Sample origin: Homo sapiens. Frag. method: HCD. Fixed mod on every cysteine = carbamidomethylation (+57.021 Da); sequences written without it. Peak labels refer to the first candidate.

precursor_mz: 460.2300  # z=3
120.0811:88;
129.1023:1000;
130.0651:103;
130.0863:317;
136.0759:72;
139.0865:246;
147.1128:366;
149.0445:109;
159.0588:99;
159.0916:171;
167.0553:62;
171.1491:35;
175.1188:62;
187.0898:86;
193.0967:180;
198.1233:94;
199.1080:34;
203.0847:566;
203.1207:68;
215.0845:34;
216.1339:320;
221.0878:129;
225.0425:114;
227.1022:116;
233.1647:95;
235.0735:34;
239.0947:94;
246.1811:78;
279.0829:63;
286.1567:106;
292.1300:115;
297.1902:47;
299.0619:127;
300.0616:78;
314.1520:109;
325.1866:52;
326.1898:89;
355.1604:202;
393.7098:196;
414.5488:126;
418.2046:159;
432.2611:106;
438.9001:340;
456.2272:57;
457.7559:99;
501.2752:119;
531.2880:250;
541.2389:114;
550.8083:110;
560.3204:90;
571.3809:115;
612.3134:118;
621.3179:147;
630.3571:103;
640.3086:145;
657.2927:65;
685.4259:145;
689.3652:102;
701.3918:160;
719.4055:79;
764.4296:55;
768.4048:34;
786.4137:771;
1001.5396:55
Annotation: 129.10 -> y1-18 | 130.09 -> y1-17 | 147.11 -> y1 | 159.09 -> imm. W | 215.08 -> b2-64 | 246.18 -> y2 | 279.08 -> b2 | 314.15 -> b3-64 | 355.16 -> PEQ internal | 393.71 -> y6^2 | 432.26 -> y3 | 438.90 -> precursor-64^3 | 457.76 -> y7^2 | 501.28 -> y8^2 | 541.24 -> PEQW internal | 550.81 -> y9^2 | 560.32 -> y4 | 640.31 -> PEQWV internal | 689.37 -> y5 | 768.40 -> y6-18 | 786.41 -> y6 | 1001.54 -> y8
First choice: M[Oxidation]MVSKPEQWVK 55% or MM[Oxidation]VSKPEQWVK 35%
Localization is not certain.
Measured neutral mass: 1377.668 Da